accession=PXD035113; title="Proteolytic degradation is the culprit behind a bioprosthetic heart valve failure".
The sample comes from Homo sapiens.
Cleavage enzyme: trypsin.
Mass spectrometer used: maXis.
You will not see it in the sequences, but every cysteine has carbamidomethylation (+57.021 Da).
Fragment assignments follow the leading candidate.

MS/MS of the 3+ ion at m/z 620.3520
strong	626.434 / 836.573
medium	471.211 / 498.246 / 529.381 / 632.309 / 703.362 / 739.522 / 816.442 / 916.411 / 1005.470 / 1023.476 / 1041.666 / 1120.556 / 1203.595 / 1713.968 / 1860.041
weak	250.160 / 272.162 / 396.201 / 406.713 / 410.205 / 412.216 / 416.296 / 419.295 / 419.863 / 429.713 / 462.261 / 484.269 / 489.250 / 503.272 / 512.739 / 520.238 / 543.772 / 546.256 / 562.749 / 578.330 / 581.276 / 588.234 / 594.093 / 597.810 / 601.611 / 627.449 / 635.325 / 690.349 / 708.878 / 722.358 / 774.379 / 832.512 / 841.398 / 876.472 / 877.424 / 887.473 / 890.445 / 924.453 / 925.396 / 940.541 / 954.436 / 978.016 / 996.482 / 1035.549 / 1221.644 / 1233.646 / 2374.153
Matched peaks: y5 at 626.434, y7 at 836.573, b9 at 1023.476, y6 at 739.522, b9-H2O at 1005.470, y4 at 529.381, y3 at 416.296, b7 2+ at 410.205, b6 at 690.349
Suggested sequence: FN[+0.9840]DKLAEGFPLPLLKR
Confidence: strong
Alternative assignments: n/a
Modified residues: deamidation on N2; Precursor mass error: -0.6 ppm; Bond coverage: 7 of 15; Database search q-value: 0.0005; Protein: Lipopolysaccharide-binding protein (LBP, P18428); Protein positions: 440-455; Species: Homo sapiens